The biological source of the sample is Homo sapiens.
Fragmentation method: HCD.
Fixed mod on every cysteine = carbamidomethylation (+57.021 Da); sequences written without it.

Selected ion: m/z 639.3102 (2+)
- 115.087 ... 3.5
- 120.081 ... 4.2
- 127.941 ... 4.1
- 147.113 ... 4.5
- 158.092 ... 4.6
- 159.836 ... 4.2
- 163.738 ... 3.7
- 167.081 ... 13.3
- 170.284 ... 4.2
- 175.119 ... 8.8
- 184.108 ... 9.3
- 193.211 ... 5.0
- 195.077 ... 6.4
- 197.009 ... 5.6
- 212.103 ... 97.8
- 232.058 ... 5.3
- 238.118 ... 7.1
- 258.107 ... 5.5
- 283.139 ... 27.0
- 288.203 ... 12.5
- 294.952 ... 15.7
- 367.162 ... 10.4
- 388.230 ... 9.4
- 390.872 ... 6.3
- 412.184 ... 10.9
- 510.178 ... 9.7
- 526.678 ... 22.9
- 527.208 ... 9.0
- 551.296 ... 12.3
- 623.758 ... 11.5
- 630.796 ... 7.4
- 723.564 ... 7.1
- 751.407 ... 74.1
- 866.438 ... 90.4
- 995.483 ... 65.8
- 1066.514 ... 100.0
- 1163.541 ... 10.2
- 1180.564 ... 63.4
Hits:
  PNAEDLSYVNR, 99%
PTMs: none | Theoretical neutral mass: 1276.6048 Da | Precursor mass error: +0.8 ppm | Share of listed intensity explained: 80% | Bonds covered: 8 of 10 | Protein's organism: Homo sapiens | Measured neutral mass: 1276.606 Da | Order not fixed by the main ion series: L6-S7, V9-N10
Ions assigned: 158.092: y1-NH3, 175.119: y1, 184.108: a2, 195.077: b2-NH3, 212.103: b2, 283.139: b3, 388.230: y3, 412.184: b4, 510.178: b5-NH3, 527.208: b5, 551.296: y4, 630.796: precursor-NH3 2+, 751.407: y6, 866.438: y7, 995.483: y8, 1066.514: y9, 1163.541: y10-NH3, 1180.564: y10